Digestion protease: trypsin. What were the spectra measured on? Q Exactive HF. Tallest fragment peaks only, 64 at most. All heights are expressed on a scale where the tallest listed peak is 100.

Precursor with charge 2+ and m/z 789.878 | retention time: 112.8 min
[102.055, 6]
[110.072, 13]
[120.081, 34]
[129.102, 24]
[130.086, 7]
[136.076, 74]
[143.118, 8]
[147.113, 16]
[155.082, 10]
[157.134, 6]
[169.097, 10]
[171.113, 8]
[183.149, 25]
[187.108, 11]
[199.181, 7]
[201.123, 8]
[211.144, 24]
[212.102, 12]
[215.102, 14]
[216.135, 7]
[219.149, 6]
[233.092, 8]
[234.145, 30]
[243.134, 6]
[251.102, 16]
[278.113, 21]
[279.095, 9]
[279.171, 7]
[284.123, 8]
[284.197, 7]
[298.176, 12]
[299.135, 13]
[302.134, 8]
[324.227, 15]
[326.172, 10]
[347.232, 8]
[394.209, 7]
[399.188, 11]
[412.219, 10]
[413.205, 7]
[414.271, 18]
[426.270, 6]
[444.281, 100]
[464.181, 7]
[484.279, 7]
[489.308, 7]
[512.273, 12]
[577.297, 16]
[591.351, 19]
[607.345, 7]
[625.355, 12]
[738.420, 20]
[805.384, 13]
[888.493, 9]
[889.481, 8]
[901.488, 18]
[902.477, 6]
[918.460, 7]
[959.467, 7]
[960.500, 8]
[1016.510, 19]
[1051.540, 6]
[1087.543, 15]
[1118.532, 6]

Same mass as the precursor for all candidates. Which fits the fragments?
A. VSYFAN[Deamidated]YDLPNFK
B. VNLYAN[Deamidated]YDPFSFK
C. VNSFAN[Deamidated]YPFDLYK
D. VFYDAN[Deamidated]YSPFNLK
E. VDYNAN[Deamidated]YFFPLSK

Pick E, VDYNAN[Deamidated]YFFPLSK. Ion types: b and y; matched: 2 for A, 1 for B, 1 for C, 1 for D and 10 for E.

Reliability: 98%
Assignments: 147.113: y1, 234.145: y2, 347.232: y3, 444.281: y4, 591.351: y5, 738.420: y6, 901.488: y7, 1016.510: y8, 1087.543: y9, 215.102: b2, 129.102: y1-18, 130.086: y1-17, 216.135: y2-18, 426.270: y4-18, 187.108: a2, 183.149: internal-PL-28, 201.123: internal-LS, 211.144: internal-PL, 278.113: internal-YN, 298.176: internal-PLS, 464.181: internal-DYNA, 120.081: immonium F, 136.076: immonium Y